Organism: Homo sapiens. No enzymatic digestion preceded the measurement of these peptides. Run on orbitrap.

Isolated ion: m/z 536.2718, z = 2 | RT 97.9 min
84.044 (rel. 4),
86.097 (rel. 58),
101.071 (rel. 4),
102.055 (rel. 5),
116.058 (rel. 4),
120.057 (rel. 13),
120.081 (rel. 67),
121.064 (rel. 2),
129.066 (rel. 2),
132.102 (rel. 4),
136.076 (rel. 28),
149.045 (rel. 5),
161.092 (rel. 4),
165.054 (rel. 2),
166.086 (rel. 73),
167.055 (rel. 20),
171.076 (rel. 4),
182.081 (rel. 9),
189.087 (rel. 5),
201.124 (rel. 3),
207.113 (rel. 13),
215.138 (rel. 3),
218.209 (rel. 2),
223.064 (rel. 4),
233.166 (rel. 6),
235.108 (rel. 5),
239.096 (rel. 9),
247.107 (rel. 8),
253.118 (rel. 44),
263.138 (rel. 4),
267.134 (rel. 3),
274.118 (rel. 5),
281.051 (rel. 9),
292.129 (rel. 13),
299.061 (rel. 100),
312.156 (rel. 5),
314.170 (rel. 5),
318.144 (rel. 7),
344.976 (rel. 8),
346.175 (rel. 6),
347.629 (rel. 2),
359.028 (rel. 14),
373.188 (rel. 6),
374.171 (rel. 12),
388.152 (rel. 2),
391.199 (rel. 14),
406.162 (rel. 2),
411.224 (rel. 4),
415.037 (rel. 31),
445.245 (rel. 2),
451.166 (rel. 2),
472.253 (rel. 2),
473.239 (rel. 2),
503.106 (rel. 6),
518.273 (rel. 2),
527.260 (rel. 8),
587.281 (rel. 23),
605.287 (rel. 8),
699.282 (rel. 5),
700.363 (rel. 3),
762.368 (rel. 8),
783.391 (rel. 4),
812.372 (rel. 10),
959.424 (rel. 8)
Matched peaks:
mz,ion
84.044,immonium Q-NH3
86.097,immonium L/I
101.071,a1
120.081,immonium F
136.076,immonium Y
161.092,TS-CO internal
166.086,y1
171.076,TS-H2O internal
189.087,TS internal
215.138,LT internal
235.108,y2-H2O
253.118,y2
263.138,YV internal
274.118,b2-H2O
292.129,b2
314.170,VVD internal
373.188,b3-H2O
374.171,b3-NH3
391.199,b3
472.253,b4-H2O
473.239,b4-NH3
527.260,prec-H2O(2+)
587.281,b5-H2O
605.287,b5
700.363,b6-H2O
First choice: QYVVDLTSF
Estimated confidence: 99%
Molecular formula: C50H74N10O16
Calculated monoisotopic mass: 1070.5284 Da
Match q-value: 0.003
Organism: Homo sapiens
Residues whose order the peaks leave open: Q1-Y2, V4-D5, L6-T7